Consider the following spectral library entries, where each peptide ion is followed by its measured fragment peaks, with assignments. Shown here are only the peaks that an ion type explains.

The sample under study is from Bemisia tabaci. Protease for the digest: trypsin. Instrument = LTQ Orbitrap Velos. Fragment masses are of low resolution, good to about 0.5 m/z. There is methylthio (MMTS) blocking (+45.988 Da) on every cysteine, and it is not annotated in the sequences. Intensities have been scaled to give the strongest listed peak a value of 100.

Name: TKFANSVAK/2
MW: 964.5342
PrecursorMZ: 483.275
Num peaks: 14
212.33 5 b2-18
230.38 20 b2
359.55 4 b3-18
377.60 10 b3
378.61 2 b3+i
404.58 2 y4
433.16 12 y8(2+)
448.54 3 b4
474.35 17 p-18(2+)
518.32 6 y5
519.35 2 y5+i
589.43 35 y6
590.40 9 y6+i
736.58 100 y7
Estimated probability: 99%

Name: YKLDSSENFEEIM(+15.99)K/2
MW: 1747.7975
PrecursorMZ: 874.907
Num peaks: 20
520.31 47 b4
536.26 40 y4
665.39 32 y5
823.23 31 b7
866.01 80 p-18(2+)
926.36 34 y7
1055.27 30 y8
1084.38 23 b9
1142.36 35 y9
1143.33 22 y9+i
1213.34 35 b10
1229.38 88 y10
1230.39 39 y10+i
1342.38 28 b11
1344.39 68 y11
1345.42 35 y11+i
1455.48 48 b12
1456.46 32 b12+i
1457.39 100 y12
1458.37 62 y12+i
Estimated probability: 99%